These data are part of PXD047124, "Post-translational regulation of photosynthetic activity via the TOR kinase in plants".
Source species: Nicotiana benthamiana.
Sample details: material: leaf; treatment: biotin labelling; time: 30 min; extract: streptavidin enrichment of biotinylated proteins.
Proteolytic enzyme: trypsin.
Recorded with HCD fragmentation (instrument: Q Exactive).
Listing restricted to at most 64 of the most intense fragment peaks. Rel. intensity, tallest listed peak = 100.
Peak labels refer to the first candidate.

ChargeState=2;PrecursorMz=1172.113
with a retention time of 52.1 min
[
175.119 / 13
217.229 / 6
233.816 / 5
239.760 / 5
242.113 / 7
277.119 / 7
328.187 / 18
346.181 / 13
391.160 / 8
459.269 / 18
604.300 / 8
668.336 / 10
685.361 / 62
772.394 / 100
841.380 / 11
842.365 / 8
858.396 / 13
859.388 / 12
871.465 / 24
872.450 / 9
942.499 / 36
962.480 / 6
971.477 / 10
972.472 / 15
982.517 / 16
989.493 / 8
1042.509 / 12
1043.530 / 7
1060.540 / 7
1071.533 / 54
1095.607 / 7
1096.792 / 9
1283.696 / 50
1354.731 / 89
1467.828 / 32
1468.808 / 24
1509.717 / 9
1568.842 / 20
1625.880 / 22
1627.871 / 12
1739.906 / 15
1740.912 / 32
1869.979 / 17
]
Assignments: 175.119 [y1] | 346.181 [y3] | 459.269 [y4] | 685.361 [y6] | 772.394 [y7] | 871.465 [y8] | 942.499 [y9] | 1071.533 [y10] | 1283.696 [y12] | 1354.731 [y13] | 1467.828 [y14] | 1568.842 [y15] | 1625.880 [y16] | 1739.906 [y17] | 328.187 [b3] | 604.300 [b5] | 989.493 [b9] | 1060.540 [b10] | 668.336 [y6-NH3] | 858.396 [b8-H2O] | 859.388 [b8-NH3] | 971.477 [b9-H2O] | 972.472 [b9-NH3] | 1042.509 [b10-H2O] | 277.119 [int(FE)] | 391.160 [int(FEN)]
Top candidate: VDLFENGTIAIVEAVSPELGNR
Confidence: secure, 99%
Modifications: none
Chemical formula: C103H167N27O35
Calculated mass: 2342.2118 Da
Bond coverage: 15 of 21
Residues whose order the peaks leave open: V1-L3, F4-E5, I11-V12, P17-E18, G20-N21